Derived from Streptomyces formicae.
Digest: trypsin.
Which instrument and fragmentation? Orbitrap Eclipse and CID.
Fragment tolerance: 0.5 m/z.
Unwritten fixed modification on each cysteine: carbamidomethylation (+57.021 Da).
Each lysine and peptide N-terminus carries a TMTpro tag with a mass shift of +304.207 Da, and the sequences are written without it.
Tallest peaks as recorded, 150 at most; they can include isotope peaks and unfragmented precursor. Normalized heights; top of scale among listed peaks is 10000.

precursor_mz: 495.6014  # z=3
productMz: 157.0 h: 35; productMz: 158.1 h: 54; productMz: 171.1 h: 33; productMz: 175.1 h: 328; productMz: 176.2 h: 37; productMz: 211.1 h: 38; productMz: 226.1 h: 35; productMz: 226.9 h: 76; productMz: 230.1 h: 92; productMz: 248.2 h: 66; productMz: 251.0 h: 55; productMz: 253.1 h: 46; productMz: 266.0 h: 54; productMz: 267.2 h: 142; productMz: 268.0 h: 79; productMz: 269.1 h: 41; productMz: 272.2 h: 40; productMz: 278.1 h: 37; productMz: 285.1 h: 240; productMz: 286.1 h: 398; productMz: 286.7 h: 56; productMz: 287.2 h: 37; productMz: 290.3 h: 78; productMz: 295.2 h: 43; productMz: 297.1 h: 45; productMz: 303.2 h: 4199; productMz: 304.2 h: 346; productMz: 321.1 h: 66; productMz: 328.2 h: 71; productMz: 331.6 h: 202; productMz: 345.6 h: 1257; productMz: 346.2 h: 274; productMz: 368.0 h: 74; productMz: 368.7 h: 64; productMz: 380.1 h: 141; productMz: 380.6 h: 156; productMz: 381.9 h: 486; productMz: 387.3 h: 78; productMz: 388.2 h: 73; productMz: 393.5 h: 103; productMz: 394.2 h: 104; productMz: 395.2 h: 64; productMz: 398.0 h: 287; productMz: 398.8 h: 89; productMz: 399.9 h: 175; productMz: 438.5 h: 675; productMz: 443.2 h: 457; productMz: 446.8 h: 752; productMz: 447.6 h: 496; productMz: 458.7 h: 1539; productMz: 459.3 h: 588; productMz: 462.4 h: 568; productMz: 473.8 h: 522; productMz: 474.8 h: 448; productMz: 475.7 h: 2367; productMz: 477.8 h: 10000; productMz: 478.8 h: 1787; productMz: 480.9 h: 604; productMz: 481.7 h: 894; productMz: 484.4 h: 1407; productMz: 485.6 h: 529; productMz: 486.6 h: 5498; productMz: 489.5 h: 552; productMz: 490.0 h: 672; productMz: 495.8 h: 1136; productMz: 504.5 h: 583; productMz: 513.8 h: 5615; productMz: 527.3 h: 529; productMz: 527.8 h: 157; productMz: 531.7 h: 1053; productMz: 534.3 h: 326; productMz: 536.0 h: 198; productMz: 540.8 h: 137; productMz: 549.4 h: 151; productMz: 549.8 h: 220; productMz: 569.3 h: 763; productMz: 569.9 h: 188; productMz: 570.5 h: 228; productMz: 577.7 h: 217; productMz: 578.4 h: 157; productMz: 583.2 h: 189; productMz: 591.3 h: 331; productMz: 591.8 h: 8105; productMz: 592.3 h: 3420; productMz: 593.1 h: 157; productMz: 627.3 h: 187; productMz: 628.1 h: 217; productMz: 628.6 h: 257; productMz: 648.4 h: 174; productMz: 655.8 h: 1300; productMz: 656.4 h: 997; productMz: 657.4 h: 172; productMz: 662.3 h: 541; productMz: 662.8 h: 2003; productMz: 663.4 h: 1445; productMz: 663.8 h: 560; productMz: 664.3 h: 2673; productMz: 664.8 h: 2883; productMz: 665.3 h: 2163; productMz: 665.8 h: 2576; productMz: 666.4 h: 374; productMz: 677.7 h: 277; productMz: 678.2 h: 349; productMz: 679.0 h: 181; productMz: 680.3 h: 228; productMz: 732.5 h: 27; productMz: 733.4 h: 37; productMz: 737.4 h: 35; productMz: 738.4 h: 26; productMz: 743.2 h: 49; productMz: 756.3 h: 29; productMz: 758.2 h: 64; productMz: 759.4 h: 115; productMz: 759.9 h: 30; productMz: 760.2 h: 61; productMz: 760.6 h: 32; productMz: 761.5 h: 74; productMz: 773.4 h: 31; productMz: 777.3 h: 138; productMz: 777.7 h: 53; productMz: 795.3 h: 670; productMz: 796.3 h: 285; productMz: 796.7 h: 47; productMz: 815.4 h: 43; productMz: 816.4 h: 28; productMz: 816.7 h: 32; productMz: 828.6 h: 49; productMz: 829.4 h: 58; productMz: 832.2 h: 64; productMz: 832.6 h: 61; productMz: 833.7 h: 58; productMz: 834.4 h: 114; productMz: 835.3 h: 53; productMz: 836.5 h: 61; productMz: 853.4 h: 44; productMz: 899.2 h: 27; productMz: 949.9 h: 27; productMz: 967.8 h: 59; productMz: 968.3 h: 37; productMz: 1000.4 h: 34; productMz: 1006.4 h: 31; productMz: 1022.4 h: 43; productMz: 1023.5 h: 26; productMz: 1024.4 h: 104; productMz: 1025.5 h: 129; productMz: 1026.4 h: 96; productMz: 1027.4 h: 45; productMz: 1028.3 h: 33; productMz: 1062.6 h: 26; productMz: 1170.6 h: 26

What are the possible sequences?
TGARPEHEQR
Reliability: 99%

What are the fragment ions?
175.1 = y(1), 303.2 = y(2), 569.3 = y(4), 795.3 = y(6), 534.3 = b(3), 345.6 = b(4)^2+, 458.7 = b(6)^2+, 527.3 = b(7)^2+, 591.8 = b(8)^2+, 655.8 = b(9)^2+, 680.3 = y(5)-18, 531.7 = y(9)-17^2+ or y(9)-18^2+, 796.3 = y(6) M+1

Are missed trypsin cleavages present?
No missed sites.

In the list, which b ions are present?
b3, b4, b6, b7, b8 and b9.